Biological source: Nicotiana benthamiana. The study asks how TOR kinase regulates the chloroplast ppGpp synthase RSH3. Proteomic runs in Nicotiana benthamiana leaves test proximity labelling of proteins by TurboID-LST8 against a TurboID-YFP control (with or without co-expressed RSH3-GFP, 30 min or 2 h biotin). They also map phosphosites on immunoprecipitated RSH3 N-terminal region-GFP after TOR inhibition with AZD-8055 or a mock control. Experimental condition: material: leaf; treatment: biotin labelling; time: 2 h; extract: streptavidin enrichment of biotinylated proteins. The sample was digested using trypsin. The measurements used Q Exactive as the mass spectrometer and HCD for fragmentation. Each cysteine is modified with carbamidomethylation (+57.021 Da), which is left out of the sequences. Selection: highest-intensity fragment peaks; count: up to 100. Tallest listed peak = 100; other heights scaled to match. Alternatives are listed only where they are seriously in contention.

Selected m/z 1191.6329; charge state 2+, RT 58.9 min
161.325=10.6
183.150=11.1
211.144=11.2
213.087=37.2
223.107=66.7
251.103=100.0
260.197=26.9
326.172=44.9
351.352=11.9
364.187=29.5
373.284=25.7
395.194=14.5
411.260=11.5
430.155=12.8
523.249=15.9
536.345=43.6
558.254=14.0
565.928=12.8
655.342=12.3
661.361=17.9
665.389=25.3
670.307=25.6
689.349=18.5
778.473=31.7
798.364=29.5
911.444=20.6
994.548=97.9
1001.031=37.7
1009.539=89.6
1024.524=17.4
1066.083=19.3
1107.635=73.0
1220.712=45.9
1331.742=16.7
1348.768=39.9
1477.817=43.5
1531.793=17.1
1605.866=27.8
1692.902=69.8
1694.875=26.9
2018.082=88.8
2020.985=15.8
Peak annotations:
260.197: y2 +LK
373.284: y3 +L
536.345: y4 +Y
665.389: y5 +E
778.473: y6 +I
994.548: y8 +SE
1107.635: y9 +L
1220.712: y10 +L
1348.768: y11 +Q
1477.817: y12 +E
251.103: b2 +SY
364.187: b3 +L
689.349: b6 +PDL
1331.742: y11-NH3
1001.031: y17-H2O++
558.254: b5-H2O
223.107: a2
661.361: a6
183.150: internal LP-CO
211.144: internal LP
213.087: internal PD
326.172: internal LPD
Interpretation: SYLPDLSEEQLLSEIEYLLK - 90%
Chemical formula: C109H172N22O37 | Precursor error: +10.9 ppm | Share of listed intensity explained: 61% | Cleavages seen: 13 of 19 | Measured neutral mass: 2381.251 Da | Residues the ladder does not order: S1-Y2, P4-L6, S7-E8, S13-E14, L19-K20